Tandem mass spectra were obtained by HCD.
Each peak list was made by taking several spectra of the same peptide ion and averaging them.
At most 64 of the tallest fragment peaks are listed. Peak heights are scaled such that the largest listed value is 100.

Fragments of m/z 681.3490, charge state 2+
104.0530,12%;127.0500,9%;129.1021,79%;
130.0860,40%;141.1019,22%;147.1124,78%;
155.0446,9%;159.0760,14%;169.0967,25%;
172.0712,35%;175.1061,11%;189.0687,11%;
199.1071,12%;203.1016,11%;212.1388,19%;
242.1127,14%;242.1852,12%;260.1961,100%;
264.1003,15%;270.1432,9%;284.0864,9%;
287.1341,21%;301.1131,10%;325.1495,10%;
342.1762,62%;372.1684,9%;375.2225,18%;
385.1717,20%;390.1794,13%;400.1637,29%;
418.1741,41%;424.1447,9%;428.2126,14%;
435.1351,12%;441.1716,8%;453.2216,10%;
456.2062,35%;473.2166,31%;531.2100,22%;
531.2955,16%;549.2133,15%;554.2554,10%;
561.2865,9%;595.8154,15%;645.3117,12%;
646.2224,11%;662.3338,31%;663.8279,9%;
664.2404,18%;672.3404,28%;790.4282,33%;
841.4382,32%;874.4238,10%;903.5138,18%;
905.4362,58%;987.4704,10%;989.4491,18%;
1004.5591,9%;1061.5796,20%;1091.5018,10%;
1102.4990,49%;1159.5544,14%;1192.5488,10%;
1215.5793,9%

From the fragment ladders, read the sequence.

A precursor at m/z 681.3490 with charge 2+ means a neutral mass of 1360.683 Da.

From a start of water plus a proton (19.018), the y ions read from the C-terminal end:
y1 147.1124: +128.0946 = K
y2 260.1961: +113.0837 = L/I
y3 375.2225: +115.0264 = D
y(n) 561.2865: +186.0640 = perhaps W, or A + D, or E + G (order unknown)
y(n) 662.3338: +101.0473 = T
y(n) 790.4282: +128.0944 = K
y(n) 903.5138: +113.0856 = L/I
y(n) 1004.5591: +101.0453 = T
y(n) 1061.5796: +57.0205 = G
From the end of the y ladder to the whole peptide (MH+): 300.11 = perhaps H + Y, or N + W (order unknown)

Reading the b ions from the N-terminus, with a proton (1.007) as the start:
b2 172.0712: +171.0639 = perhaps G + N (order unknown)
b3 301.1131: +129.0419 = E
b(n) 987.4704: +686.3573 = unidentified residues
b(n) 1102.4990: +115.0286 = D
b(n) 1215.5793: +113.0803 = L/I
From the last b ion up to MH+ less water: 128.10 = K

What the steps support is [171.0639 Da]EGTLKT[186.0640 Da]DLK; they leave the rest open. Leu and Ile weigh the same, so both are written L.

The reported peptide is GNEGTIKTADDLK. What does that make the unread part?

171.0639 Da is GN, whose residues add up to 171.064.
186.0640 Da is AD, whose residues add up to 186.064.
Total: 1360.683 Da calculated, 1360.683 Da from the precursor.

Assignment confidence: 0.99
Annotation: 260.20 y(2) | 129.10 y(1)-H2O | 147.11 y(1) | 1102.50 b(11) | 130.09 y(1)-NH3 | 172.07 b(2) | 790.43 y(7) | 662.33 y(6) | 672.34 p-H2O++ | 1061.58 y(10) | 903.51 y(8) | 375.22 y(3) | 531.30 y(10)++ | 595.82 y(11)++ | 428.21 b(9)-NH3++ | 159.08 int(GT) | 645.31 y(6)-NH3 | 242.19 y(2)-H2O | 301.11 b(3) | 987.47 b(10) | 554.26 b(6)-H2O | 561.29 y(5) | 155.04 b(2)-NH3 | 284.09 b(3)-NH3 | 1004.56 y(9) | 1215.58 b(12) | 441.17 b(5)-H2O